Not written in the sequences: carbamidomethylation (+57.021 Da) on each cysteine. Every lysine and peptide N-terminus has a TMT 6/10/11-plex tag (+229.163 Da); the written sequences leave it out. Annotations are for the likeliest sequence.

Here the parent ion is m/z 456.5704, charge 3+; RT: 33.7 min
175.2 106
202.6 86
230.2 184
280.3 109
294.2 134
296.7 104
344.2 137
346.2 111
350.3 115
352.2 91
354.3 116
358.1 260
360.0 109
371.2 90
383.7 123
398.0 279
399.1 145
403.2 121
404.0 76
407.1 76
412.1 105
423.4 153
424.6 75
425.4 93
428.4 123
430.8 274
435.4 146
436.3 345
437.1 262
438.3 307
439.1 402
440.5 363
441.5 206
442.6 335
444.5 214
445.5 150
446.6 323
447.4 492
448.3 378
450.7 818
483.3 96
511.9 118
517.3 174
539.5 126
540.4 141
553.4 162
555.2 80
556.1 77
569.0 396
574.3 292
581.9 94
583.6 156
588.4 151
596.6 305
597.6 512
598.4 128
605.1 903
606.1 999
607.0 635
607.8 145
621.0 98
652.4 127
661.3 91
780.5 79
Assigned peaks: {"175.2": "y1+", "346.2": "y4+", "403.2": "y5+", "517.3": "y7+", "574.3": "y8+", "661.3": "y9+", "354.3": "b4++", "398.0": "b5++", "511.9": "b9++", "540.4": "b10++", "569.0": "b11++", "597.6": "b12++", "450.7": "precursor-H2O+++"}
Assignment: RFSSSGGGGGGGR
Estimated probability: 0.99
Next best: -
PTMs: only the fixed ones; Chemical formula: C52[13C]4H91N20[15N]O19; Intensity explained: 23%; Bonds covered: 8 of 12; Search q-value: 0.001; Protein match: Keratin, type I cytoskeletal 9 (KRT9, P35527); Position in protein: 34-46; Observed mass: 1366.689 Da; Specificity: one end was not made by the enzyme; Residues whose order the peaks leave open: R1-S4

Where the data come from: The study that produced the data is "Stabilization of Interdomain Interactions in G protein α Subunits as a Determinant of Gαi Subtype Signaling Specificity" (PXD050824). Organism(s): Homo sapiens. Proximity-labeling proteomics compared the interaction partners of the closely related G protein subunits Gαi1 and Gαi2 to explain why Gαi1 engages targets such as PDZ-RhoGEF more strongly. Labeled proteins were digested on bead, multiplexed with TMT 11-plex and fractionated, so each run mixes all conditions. Proteins were digested with trypsin. Instrument: Orbitrap Fusion (fragmentation by CID). The fragment scans are low resolution (about ±0.5 m/z).